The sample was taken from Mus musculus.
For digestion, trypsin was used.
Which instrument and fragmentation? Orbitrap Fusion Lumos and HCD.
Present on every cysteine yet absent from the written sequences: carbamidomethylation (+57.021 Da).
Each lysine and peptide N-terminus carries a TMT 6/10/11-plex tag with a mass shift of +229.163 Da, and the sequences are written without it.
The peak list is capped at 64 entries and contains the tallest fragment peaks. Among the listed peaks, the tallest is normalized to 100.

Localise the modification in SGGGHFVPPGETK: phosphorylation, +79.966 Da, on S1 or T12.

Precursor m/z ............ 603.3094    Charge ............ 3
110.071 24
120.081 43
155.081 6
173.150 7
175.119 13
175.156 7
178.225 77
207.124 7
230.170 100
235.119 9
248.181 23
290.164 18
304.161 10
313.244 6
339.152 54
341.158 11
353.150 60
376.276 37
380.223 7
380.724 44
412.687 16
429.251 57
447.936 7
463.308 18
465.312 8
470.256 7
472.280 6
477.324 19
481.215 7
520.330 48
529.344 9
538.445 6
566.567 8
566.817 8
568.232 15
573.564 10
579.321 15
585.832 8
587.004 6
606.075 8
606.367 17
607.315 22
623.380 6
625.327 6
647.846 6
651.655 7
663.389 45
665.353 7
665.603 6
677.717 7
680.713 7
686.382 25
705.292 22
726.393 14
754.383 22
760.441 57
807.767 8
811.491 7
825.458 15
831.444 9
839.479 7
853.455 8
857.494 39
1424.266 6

The site turns out to be S1: S(ph)GGGHFVPPGETK. Take b5++ at 353.150, y6++ at 429.251 and y5 at 760.441: this evidence fits S1 and not T12.

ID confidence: 99%
Ions assigned: 110.071 Imm-H, 120.081 Imm-F, 155.081 internal PG, 230.170 cleaved tag, 304.161 b5-H3PO4++, 353.150 b5++, 376.276 y1, 380.724 y5++, 429.251 y6++, 470.256 b4-H3PO4, 477.324 y2, 568.232 b4, 606.367 y3, 607.315 b5-H3PO4, 663.389 y4, 705.292 b5, 754.383 b6-H3PO4, 760.441 y5, 839.479 y6-H2O, 853.455 b7-H3PO4, 857.494 y6